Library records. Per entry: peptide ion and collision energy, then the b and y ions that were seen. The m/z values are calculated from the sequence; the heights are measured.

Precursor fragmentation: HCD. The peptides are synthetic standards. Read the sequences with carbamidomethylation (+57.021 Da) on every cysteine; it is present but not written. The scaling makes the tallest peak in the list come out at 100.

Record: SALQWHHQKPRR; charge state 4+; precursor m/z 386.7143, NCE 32
BEGIN PEAKS
{159.076, 24} [b2+]
{175.119, 40} [y1+]
{214.640, 2} [y3++]
{274.500, 2} [y6+++]
{278.688, 4} [y4++]
{320.186, 18} [y7+++]
{331.220, 1} [y2+]
{342.717, 14} [y5++]
{382.213, 9} [y8+++]
{411.246, 92} [y6++]
{424.899, 4} [y9+++]
{428.273, 12} [y3+]
{462.594, 16} [y10+++]
{479.776, 73} [y7++]
{486.273, 5} [y11+++]
{556.368, 6} [y4+]
{572.815, 100} [y8++]
{636.845, 36} [y9++]
{684.426, 6} [y5+]
{693.387, 2} [y10++]
{821.485, 7} [y6+]
END PEAKS

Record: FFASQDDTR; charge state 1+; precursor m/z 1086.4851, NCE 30
BEGIN PEAKS
{175.119, 13} [y1+]
{276.167, 100} [y2+]
{295.144, 7} [b2+]
{366.181, 6} [b3+]
{391.194, 22} [y3+]
{453.213, 3} [b4+]
{506.221, 3} [y4+]
{721.311, 3} [y6+]
{792.348, 3} [y7+]
END PEAKS

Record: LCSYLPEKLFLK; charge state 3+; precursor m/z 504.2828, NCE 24
BEGIN PEAKS
{147.113, 4} [y1+]
{260.197, 2} [y2+]
{274.122, 21} [b2+]
{361.154, 1} [b3+]
{407.265, 1} [y3+]
{437.773, 16} [y7++]
{494.315, 7} [y8++]
{520.349, 2} [y4+]
{524.217, 6} [b4+]
{575.847, 5} [y9++]
{619.363, 100} [y10++]
{637.301, 2} [b5+]
{648.444, 3} [y5+]
{699.378, 78} [y11++]
{777.487, 1} [y6+]
{874.540, 27} [y7+]
{987.624, 4} [y8+]
{1251.644, 1} [b10+]
END PEAKS